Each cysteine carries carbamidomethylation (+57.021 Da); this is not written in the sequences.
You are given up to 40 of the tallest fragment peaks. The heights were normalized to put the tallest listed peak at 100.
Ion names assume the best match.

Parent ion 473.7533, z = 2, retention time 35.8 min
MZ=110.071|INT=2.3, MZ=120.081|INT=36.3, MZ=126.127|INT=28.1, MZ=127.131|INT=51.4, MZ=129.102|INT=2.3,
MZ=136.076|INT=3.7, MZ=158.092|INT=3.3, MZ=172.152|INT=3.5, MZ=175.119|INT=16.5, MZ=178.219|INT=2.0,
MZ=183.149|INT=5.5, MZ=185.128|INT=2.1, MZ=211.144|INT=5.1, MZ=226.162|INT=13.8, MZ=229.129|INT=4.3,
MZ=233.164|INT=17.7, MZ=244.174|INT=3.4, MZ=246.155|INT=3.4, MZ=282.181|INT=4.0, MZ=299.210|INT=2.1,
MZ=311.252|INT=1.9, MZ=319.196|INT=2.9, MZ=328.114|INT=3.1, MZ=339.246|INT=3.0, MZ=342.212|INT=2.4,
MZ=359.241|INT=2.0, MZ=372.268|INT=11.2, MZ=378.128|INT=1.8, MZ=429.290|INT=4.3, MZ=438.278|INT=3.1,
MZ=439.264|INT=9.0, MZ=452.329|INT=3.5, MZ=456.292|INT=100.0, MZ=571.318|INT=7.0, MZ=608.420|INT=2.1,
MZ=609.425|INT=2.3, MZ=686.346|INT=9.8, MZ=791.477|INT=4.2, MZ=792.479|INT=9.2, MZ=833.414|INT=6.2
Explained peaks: 120.08 -> imm. F; 158.09 -> y(1)-NH3; 175.12 -> y(1); 183.15 -> int PL-CO; 185.13 -> int LA; 211.14 -> int PL; 229.13 -> y(2)-NH3; 233.16 -> a(2); 246.16 -> y(2); 282.18 -> int PLA; 328.11 -> int DDP; 342.21 -> y(3)-NH3; 359.24 -> y(3); 378.13 -> int FDD; 438.28 -> y(4)-H2O; 439.26 -> y(4)-NH3; 456.29 -> y(4); 571.32 -> y(5); 686.35 -> y(6); 833.41 -> y(7)
Call: LFDDPLAR
Estimated probability: 0.99
Molecular formula: C43H67N11O13; Calculated monoisotopic mass: 945.4920 Da; Mass error: +0.1 ppm; Bonds covered: 7 of 7

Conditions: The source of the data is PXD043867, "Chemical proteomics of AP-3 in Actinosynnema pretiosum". Origin (species): Actinosynnema pretiosum. Sample conditions: strain: ATCC 31280; material: mycelium cell lysate; genotype: wild type; extract: photoaffinity probe pull-down, streptavidin enrichment; tmt mix: dead-YNE control probe (126) and QG-YNE AP-3 probe (127). The proteins underwent trypsin digestion. Fragment spectra were generated by HCD and measured on Orbitrap Fusion Lumos.